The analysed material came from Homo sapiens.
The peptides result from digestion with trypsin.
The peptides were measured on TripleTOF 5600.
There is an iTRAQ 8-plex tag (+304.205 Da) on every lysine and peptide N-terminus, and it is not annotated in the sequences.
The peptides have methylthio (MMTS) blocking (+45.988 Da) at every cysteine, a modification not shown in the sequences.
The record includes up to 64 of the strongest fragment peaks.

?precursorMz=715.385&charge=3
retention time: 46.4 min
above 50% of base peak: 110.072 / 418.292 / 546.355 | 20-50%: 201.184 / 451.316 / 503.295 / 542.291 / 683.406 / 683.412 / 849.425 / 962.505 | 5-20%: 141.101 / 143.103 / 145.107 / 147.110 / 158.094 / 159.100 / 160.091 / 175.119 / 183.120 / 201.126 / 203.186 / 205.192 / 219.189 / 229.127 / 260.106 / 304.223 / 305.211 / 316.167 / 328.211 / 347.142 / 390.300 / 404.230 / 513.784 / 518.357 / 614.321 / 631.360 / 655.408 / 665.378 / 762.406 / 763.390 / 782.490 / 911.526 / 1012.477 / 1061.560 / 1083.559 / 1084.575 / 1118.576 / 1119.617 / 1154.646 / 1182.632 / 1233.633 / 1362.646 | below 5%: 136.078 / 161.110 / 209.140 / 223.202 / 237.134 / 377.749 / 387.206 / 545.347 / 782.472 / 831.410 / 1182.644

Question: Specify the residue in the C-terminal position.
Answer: Arginine (R).

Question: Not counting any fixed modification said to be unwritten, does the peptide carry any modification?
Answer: No, none.

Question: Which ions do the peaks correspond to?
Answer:
175.12: y(1)
404.23: y(4)
503.30: y(5)
631.36: y(6)
762.41: y(7)
849.43: y(8)
962.51: y(9)
1061.56: y(10)
1118.58: y(11)
1233.63: y(12)
1362.65: y(13)
418.29: b(1)
546.36: b(2)
683.41: b(3)
782.49: b(4)
911.53: b(5)
513.78: b(6)^2
1083.56: b(7)
542.29: b(7)^2
1182.64: b(8)
158.09: y(1)-17
229.13: y(2)-17
316.17: y(3)-17
387.21: y(4)-17
614.32: y(6)-17
831.41: y(8)-18
390.30: a(1)
518.36: a(2)
655.41: a(3)
1154.65: a(8)
201.13: internal LS
209.14: internal HV-28
237.13: internal HV
260.11: internal MQ
347.14: internal SMQ
110.07: imm. H
305.21: whole tag

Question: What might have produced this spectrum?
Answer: {"LQHVEDGVLSMQVASAR": "99%"}

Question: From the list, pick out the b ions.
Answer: b1, b2, b3, b4, b5, b6, b7 and b8.

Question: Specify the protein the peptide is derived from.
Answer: Cytoskeleton-associated protein 4 (CKAP4, Q07065), residues 413 to 429.